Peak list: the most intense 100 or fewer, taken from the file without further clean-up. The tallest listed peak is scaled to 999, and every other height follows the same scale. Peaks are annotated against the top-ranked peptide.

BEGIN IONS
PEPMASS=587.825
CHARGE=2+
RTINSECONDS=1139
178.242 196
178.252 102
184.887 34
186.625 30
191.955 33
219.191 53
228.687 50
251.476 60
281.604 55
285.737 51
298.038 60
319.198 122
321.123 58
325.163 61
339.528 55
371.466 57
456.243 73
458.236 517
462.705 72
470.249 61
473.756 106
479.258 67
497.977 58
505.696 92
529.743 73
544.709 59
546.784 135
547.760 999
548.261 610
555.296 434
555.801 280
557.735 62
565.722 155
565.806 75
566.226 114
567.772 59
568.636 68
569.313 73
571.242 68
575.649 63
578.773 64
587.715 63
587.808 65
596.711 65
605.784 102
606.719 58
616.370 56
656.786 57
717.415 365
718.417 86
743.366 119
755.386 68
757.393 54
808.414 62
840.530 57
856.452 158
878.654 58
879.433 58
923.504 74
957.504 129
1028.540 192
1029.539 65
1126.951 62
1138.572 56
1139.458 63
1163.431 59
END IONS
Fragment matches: 319.198 y3 | 616.370 y6 | 717.415 y7 | 458.236 b4 | 743.366 b7 | 856.452 b8 | 957.504 b9 | 479.258 b9(2+) | 1028.540 b10 | 470.249 b9-18(2+) | 718.417 y7 isotope | 1029.539 b10 isotope
Peptide call: RVSDTPSITAK
Reliability: very high, 99%
Mods: none | Theoretical neutral mass: 1173.6354 Da | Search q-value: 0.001 | Protein match: Dual E2 ubiquitin-conjugating enzyme/E3 ubiquitin-protein ligase BIRC6 (BIRC6, Q9NR09) | Position in protein: 3872-3882 | Organism: Homo sapiens | Observed mass: 1173.635 Da | Residues whose order the peaks leave open: R1-D4, P6-S7

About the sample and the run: Source species: Homo sapiens. Recorded for this sample: material: CD34-enriched hematopoietic progenitor cells from mobilized blood; clinical group: benign (no hematological malignancy); extract: HLA class I peptides (W6/32 immunoaffinity); method: nano-LC-MS/MS, Orbitrap Fusion Lumos, CID, positive. Was there a digestion step? No, the peptides were measured without protease treatment. Dissociation method: CID.